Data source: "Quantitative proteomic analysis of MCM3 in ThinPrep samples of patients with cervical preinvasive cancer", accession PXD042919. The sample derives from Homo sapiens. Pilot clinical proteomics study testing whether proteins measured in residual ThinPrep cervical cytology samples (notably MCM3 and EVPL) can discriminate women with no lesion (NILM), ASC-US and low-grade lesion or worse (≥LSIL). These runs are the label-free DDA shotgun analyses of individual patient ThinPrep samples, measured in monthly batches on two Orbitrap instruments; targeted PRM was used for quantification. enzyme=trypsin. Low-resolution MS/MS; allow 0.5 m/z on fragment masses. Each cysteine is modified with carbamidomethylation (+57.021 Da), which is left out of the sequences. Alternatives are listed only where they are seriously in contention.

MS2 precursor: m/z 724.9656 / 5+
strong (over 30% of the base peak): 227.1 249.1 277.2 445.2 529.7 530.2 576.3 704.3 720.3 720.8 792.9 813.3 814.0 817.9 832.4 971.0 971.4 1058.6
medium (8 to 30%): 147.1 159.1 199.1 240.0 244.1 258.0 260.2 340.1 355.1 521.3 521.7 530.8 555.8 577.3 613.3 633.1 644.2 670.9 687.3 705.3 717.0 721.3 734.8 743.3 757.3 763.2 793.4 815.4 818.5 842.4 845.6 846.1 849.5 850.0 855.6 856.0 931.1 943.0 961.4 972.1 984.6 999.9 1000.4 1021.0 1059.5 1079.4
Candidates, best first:
  YLEQQEGQLKHLDQQEKQPELPEQQMGQLK (prob. 90%)
Mods: none | Elemental formula: C156H250N44O53S | Calculated mass: 3619.7941 Da | Precursor mass error: -0.7 ppm | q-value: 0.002 | Order not fixed by the main ion series: Y1-L2, E3-Q14, Q15-E16, K17-L21, G27-Q28
Ion assignments: {"147.1": "y1", "249.1": "a2", "260.2": "y2", "277.2": "b2", "445.2": "y4", "529.7": "y9^2", "576.3": "y5", "577.3": "y5 iso1", "644.2": "b5-H2O", "687.3": "y6-NH3", "704.3": "y6", "705.3": "y6 iso1", "815.4": "y7-NH3", "832.4": "y7", "856.0": "b14^2", "961.4": "y8", "984.6": "b16^2", "1058.6": "y9", "1059.5": "y9 iso1"}